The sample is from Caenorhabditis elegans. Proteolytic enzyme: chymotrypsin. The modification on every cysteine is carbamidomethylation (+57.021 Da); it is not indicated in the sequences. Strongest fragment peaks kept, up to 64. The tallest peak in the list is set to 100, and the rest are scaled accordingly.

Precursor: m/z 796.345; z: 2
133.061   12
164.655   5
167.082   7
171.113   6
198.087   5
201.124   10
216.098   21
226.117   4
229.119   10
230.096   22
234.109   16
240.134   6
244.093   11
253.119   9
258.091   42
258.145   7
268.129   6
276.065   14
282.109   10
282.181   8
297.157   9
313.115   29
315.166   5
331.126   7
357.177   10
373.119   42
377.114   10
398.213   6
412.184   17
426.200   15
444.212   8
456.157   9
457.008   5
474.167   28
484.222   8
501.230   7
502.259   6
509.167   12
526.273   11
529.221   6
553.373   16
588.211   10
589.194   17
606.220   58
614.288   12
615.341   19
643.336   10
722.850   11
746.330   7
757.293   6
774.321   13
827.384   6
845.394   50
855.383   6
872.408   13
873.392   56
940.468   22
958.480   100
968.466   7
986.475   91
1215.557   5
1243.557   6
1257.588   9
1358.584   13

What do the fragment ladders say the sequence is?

From precursor m/z 796.345 and charge 2+, the neutral mass comes to 1590.675 Da.

y ions, from the C-terminus, starting at water plus a proton (19.018):
y1 133.061: +114.043 = N
y2 234.109: +101.048 = T
y4 509.167: +275.058 = a gap consistent with C(+57.02) + D
y5 606.220: +97.053 = P
From the last y ion up to MH+: 985.46 = unidentified residues

b ions in order from the N-terminus, measured from a proton (1.007):
b2 229.119: +228.112 = a gap consistent with D + L/I, or E + V, or M + P
b? 614.288: +385.169 = unidentified residues
b? 774.321: +160.033 = C(+57.02)
b? 873.392: +99.071 = V
b? 986.475: +113.083 = L/I
b? 1243.557: +257.082 = a gap consistent with C(+57.02) + P, or E + Q
b? 1358.584: +115.027 = D
What is left from the last b ion to MH+ less water: 215.09 = a gap consistent with N + T, or Q + S

Joining the ladders at b 1243.557 and y 509.167: 160.03 = C(+57.02)

The steps fix [228.112 Da][385.169 Da]CVLPCDTN, where a mass stands for residues that they leave open. I and L are not distinguished.

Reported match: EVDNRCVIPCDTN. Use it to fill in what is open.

The gap of 228.112 is EV, calculated 228.111.
The gap of 385.169 is DNR, calculated 385.171.
The peptide's calculated mass is 1590.677 Da.

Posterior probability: 99%
Assignments:
y(1)	133.061
a(2)	201.124
y(2)-H2O	216.098
b(2)	229.119
y(2)	234.109
y(3)-H2O	331.126
internal-PCD	373.119
internal-CDT	377.114
internal-PCDT	474.167
y(4)	509.167
y(5)-H2O	588.211
y(5)-NH3	589.194
y(5)	606.220
b(5)	614.288
a(6)	746.330
b(6)-NH3	757.293
b(6)	774.321
a(7)	845.394
b(7)-H2O	855.383
b(7)	873.392
a(8)	958.480
b(8)-H2O	968.466
b(8)	986.475
a(10)	1215.557
b(10)	1243.557
b(11)	1358.584